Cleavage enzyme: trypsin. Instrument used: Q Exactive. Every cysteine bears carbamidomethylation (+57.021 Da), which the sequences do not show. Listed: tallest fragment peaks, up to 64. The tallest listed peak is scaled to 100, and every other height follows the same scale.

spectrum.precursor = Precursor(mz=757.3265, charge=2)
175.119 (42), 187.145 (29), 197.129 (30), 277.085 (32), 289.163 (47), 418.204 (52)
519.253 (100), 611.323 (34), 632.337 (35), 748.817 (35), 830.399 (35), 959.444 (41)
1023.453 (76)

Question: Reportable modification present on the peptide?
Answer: Yes. To report: oxidation on M4 and oxidation on M7.

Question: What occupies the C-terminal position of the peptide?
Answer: R, that is, arginine.

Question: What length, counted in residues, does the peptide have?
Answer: Residue count: 12.

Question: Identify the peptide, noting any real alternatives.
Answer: LTEM[+15.9949]EDM[+15.9949]LTENR
Estimated probability: 99%

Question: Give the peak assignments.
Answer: 175.12 y1, 289.16 y2, 418.20 y3, 519.25 y4, 632.34 y5, 1023.45 y8, 830.40 y7-CH4SO, 959.44 y8-CH4SO, 197.13 b2-H2O, 187.15 a2, 748.82 precursor-NH3++, 277.09 EM[+15.9949] internal

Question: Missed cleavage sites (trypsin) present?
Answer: Zero.

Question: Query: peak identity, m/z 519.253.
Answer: The peak at m/z 519.253 is the ion y4, which here means the last 4 residues (TENR), charge 1+.

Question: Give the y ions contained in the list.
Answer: y1, y2, y3, y4, y5 and y8.